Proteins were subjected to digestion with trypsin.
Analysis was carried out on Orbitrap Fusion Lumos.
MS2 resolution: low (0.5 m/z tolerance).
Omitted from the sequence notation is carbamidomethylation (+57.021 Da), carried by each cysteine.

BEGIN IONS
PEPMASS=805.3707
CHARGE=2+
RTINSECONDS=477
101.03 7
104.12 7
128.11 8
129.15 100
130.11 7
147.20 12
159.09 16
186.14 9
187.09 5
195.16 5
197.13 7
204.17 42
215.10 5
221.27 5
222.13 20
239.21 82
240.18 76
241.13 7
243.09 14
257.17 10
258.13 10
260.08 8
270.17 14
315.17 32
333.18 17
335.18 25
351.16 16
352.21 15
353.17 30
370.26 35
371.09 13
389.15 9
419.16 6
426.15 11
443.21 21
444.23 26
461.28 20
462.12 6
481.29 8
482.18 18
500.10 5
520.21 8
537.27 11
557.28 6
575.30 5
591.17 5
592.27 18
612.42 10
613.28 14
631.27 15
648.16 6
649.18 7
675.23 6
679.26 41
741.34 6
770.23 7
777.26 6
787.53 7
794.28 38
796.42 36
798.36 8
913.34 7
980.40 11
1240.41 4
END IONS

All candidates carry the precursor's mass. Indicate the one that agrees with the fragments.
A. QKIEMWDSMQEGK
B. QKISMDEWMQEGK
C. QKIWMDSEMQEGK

Final answer: A, QKIEMWDSMQEGK.

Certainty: 0.99
Ion assignments:
129.15  y(1)-H2O
239.21  b(2)-H2O
204.17  y(2)
679.26  y(6)
794.28  y(7)
796.42  prec-H2O(2+)
370.26  b(3)
315.17  y(3)-H2O
353.17  b(3)-NH3
444.23  y(4)-NH3
443.21  y(4)-H2O
461.28  y(4)
592.27  y(5)
482.18  b(4)-NH3
333.18  y(3)
159.09  W immonium
613.28  b(5)-NH3
147.20  y(1)
980.40  y(8)
612.42  b(5)-H2O
257.17  b(2)
186.14  y(2)-H2O
798.36  b(6)-H2O
481.29  b(4)-H2O
913.34  b(7)-H2O
101.03  a(1)
104.12  M immonium
462.12  y(4) iso1
741.34  y(12)(2+)
777.26  y(7)-NH3
1240.41  y(10)